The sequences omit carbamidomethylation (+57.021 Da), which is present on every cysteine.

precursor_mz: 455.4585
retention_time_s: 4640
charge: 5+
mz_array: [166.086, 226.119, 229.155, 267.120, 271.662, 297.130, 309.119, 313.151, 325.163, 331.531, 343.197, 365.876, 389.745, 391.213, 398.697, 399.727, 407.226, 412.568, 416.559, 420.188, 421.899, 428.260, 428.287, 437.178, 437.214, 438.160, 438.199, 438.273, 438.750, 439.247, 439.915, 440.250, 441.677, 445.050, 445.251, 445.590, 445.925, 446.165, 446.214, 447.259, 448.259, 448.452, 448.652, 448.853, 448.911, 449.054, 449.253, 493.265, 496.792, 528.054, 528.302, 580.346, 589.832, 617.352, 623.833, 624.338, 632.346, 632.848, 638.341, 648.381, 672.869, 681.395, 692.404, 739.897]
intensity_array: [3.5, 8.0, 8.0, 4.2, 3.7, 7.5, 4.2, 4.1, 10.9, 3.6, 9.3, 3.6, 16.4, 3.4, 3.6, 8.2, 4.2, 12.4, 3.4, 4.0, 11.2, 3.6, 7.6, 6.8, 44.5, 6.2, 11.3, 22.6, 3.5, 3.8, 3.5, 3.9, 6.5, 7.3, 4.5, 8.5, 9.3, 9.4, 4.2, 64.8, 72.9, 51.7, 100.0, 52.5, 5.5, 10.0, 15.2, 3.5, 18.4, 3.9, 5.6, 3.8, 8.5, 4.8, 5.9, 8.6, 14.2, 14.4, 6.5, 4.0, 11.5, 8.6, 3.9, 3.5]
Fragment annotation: 166.086: y1 | 331.531: y9³⁺ | 365.876: b10³⁺ | 389.745: y7²⁺ | 391.213: b7-NH3²⁺ | 399.727: b7²⁺ | 428.287: internal VVKT | 447.259: y8²⁺ | 496.792: y9²⁺ | 580.346: y5 | 589.832: y10²⁺ | 624.338: y11-H2O²⁺ | 632.346: b11-H2O²⁺ | 632.848: b11-H2O²⁺ isotope | 672.869: y12-H2O²⁺
Suggested sequence: KANDKIQLPSWVDVVKTGKF
Confidence: probable, 90%
Error: -0.8 ppm; Matched intensity: 24%; Bonds covered: 7 of 19; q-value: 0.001; Protein: Small ribosomal subunit protein eS19 (CHLRE_02g106600v5, A8I403); Location: 26-45

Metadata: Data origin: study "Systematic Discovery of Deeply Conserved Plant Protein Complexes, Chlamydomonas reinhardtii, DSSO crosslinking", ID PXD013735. Sample origin: Chlamydomonas reinhardtii. The sample: run type: fraction series; strain: UTEX 90; material: whole-cell native extract; treatment: DSSO crosslinking (0.5 mM, 1 hour); extract: size exclusion chromatography fraction of native extract; fraction: SEC fraction 14. Peptides were generated by digestion with chymotrypsin. Acquired on Orbitrap Fusion Lumos with CID.